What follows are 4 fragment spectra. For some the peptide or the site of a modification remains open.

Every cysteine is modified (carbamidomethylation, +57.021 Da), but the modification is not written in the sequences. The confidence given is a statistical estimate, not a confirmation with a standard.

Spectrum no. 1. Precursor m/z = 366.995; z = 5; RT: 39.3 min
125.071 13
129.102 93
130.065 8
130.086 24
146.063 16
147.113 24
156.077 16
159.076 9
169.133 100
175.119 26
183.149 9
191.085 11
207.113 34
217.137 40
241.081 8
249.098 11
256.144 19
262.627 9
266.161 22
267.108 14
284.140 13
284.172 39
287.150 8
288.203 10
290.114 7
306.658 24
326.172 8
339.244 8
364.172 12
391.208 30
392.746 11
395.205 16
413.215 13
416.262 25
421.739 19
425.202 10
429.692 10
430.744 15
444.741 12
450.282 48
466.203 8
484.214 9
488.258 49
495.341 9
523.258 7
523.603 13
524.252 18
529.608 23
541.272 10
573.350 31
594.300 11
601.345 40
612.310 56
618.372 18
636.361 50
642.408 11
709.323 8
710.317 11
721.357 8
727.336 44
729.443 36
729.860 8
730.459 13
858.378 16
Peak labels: [(147.113, "y1 +K"), (284.172, "y2 +H"), (413.215, "y3 +E"), (207.113, "y3²⁺"), (541.272, "y4 +Q"), (612.310, "y5 +A"), (306.658, "y5²⁺"), (727.336, "y6 +D"), (364.172, "y6²⁺"), (858.378, "y7 +M"), (429.692, "y7²⁺"), (529.608, "y13³⁺"), (129.102, "y1-H2O"), (130.086, "y1-NH3"), (266.161, "y2-H2O"), (395.205, "y3-H2O"), (523.258, "y4-H2O"), (262.627, "y4-NH3²⁺"), (594.300, "y5-H2O"), (709.323, "y6-H2O"), (217.137, "a2"), (391.208, "SFR internal"), (466.203, "AQEH internal"), (488.258, "SFRP internal"), (495.341, "RPIK internal")]
Top hit: LMSFRPIKMDAQEHK
Certainty: high, 99%
Monoisotopic mass: 1829.9280 Da | Backbone bonds with an ion: 8 of 14 | Neutral mass: 1829.939 Da | Order not shown by the fragments: L1-M2, S3-K8

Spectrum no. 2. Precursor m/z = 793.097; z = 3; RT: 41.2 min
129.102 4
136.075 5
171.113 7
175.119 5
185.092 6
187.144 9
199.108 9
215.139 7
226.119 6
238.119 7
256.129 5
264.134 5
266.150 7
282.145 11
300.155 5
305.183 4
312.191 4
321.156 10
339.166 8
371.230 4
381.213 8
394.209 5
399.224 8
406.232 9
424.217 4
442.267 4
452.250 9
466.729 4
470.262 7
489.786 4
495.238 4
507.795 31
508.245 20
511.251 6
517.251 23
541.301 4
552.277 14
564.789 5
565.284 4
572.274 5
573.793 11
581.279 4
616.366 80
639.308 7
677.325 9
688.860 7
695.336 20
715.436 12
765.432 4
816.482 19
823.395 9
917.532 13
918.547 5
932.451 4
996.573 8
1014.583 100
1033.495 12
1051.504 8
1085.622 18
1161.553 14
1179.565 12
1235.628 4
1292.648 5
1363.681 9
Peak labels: [(305.183, "y3 +SAK"), (406.232, "y4 +T"), (616.366, "y6 +PI"), (715.436, "y7 +V"), (816.482, "y8 +T"), (917.532, "y9 +T"), (1014.583, "y10 +P"), (507.795, "y10²⁺"), (1085.622, "y11 +A"), (226.119, "b3 +GAP"), (394.209, "b5 +PA"), (552.277, "b7 +GT"), (639.308, "b8 +S"), (823.395, "b10 +PS"), (1179.565, "b14"), (1292.648, "b15 +L"), (1363.681, "b16 +A"), (129.102, "y1-H2O"), (996.573, "y10-H2O"), (1161.553, "b14-H2O"), (171.113, "PT-CO internal"), (185.092, "SP internal"), (187.144, "TL-CO internal"), (199.108, "PT internal"), (215.139, "TL internal"), (238.119, "PGT-H2O internal"), (256.129, "PGT internal"), (264.134, "PSP-H2O internal"), (266.150, "APP internal"), (282.145, "PSP internal"), (300.155, "PTT internal"), (312.191, "PIT internal"), (339.166, "PSPG internal"), (399.224, "PTTV internal"), (424.217, "PPAGT internal"), (470.262, "PGTTL internal"), (511.251, "PPAGTS internal"), (541.301, "PGTTLA internal")]
Top hit: GAPPAGTSPSPGTTLAPTTVPITSAK
Certainty: high, 99%
Monoisotopic mass: 2376.2537 Da | Backbone bonds with an ion: 14 of 25 | Neutral mass: 2376.269 Da | Order not shown by the fragments: G1-P3, P4-A5, G6-T7, P9-S10, P11-T14, P21-I22, S24-K26

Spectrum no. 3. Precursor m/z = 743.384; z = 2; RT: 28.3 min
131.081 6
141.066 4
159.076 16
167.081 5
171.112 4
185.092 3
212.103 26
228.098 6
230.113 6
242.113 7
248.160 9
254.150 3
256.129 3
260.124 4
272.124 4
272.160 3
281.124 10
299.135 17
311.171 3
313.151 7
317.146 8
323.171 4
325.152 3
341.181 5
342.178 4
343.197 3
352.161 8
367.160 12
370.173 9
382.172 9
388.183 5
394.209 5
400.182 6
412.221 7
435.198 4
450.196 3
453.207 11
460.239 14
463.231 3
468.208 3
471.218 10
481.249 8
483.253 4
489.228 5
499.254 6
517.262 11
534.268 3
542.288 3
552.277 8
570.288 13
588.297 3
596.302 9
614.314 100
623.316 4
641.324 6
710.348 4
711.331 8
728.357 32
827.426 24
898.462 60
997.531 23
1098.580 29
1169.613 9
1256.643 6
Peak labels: [(248.160, "y2 +TK"), (460.239, "y4 +PD"), (517.262, "y5 +G"), (614.314, "y6 +P"), (728.357, "y7 +N"), (827.426, "y8 +V"), (898.462, "y9 +A"), (997.531, "y10 +V"), (1098.580, "y11 +T"), (1169.613, "y12 +A"), (1256.643, "y13 +S"), (159.076, "b2 +AS"), (230.113, "b3 +A"), (317.146, "b4 +S"), (388.183, "b5 +A"), (489.228, "b6 +T"), (588.297, "b7 +V"), (499.254, "y5-H2O"), (596.302, "y6-H2O"), (710.348, "y7-H2O"), (711.331, "y7-NH3"), (141.066, "b2-H2O"), (212.103, "b3-H2O"), (299.135, "b4-H2O"), (370.173, "b5-H2O"), (471.218, "b6-H2O"), (570.288, "b7-H2O"), (641.324, "b8-H2O"), (131.081, "a2"), (171.112, "VA internal"), (242.113, "SAT-H2O internal"), (254.150, "ATV-H2O internal"), (260.124, "SAT internal"), (272.160, "ATV internal"), (311.171, "VNP internal"), (343.197, "ATVA internal"), (367.160, "PGPD internal"), (468.208, "PGPDT internal")]
Top hit: ASASATVAVNPGPDTK
Certainty: high, 99%
Monoisotopic mass: 1484.7471 Da | Backbone bonds with an ion: 12 of 15 | Neutral mass: 1484.753 Da | Order not shown by the fragments: A1-S2, P13-D14, T15-K16

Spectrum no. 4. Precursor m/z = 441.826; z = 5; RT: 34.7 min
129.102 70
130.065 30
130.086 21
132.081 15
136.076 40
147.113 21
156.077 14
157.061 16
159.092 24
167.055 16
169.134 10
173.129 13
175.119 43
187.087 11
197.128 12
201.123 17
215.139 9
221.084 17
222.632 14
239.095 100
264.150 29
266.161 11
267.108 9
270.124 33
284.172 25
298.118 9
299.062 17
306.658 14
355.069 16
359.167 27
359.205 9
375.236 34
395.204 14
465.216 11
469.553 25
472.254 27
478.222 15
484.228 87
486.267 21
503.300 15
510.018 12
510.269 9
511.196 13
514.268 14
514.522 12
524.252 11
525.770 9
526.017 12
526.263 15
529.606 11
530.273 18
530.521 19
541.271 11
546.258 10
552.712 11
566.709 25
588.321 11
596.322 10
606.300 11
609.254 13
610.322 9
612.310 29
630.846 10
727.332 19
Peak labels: [(147.113, "y1 +K"), (284.172, "y2 +H"), (541.271, "y4 +QE"), (612.310, "y5 +A"), (306.658, "y5²⁺"), (727.332, "y6 +D"), (529.606, "y13³⁺"), (359.167, "b3 +SDR"), (472.254, "b4 +L"), (610.322, "b10²⁺"), (129.102, "y1-H2O"), (130.086, "y1-NH3"), (266.161, "y2-H2O"), (395.204, "y3-H2O"), (524.252, "y4-NH3")]
Top hit: SDRLM(ox)SFRPIKMDAQEHK
Certainty: medium, 80%
Could also be: SDRLMSFRPIKM(ox)DAQEHK - very low, 20%
Neutral mass: 2204.094 Da

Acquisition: The sample is from Homo sapiens. The sample was digested using trypsin. Instrument and fragmentation method: Q Exactive, HCD.